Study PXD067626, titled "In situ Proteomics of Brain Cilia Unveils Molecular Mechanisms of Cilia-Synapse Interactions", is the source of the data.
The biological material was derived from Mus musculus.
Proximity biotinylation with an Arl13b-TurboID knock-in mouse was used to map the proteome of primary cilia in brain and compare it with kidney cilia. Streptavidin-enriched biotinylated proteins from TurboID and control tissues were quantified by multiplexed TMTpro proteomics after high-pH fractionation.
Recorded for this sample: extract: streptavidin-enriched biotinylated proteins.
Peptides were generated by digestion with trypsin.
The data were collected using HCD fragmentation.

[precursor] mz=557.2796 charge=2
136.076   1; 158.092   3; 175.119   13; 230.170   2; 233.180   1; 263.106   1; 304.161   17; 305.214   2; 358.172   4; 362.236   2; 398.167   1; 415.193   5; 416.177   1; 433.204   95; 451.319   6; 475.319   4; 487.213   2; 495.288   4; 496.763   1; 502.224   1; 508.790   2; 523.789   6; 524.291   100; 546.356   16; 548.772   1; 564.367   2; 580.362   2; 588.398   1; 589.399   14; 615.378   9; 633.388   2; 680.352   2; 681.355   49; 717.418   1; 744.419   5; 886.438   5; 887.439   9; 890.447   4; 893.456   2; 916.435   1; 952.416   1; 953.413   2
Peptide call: [+304.2071]-GMTSEER - fair, 75%
Measured neutral mass: 1112.545 Da
Interpreted peaks:
136.076   1 [unassigned]; 158.092   3 [y1-NH3]; 175.119   13 [y1]; 230.170   2 [unassigned]; 233.180   1 [unassigned]; 263.106   1 [unassigned]; 304.161   17 [y2]; 305.214   2 [tag ion]; 358.172   4 [unassigned]; 362.236   2 [b1]; 398.167   1 [unassigned]; 415.193   5 [y3-H2O]; 416.177   1 [y3-NH3]; 433.204   95 [y3]; 451.319   6 [unassigned]; 475.319   4 [unassigned]; 487.213   2 [unassigned]; 495.288   4 [unassigned]; 496.763   1 [unassigned]; 502.224   1 [y4-H2O]; 508.790   2 [unassigned]; 523.789   6 [unassigned]; 524.291   100 [unassigned]; 546.356   16 [unassigned]; 548.772   1 [precursor-NH3++]; 564.367   2 [unassigned]; 580.362   2 [unassigned]; 588.398   1 [unassigned]; 589.399   14 [unassigned]; 615.378   9 [unassigned]; 633.388   2 [unassigned]; 680.352   2 [unassigned]; 681.355   49 [b4]; 717.418   1 [unassigned]; 744.419   5 [unassigned]; 886.438   5 [unassigned]; 887.439   9 [unassigned]; 890.447   4 [unassigned]; 893.456   2 [unassigned]; 916.435   1 [unassigned]; 952.416   1 [unassigned]; 953.413   2 [unassigned]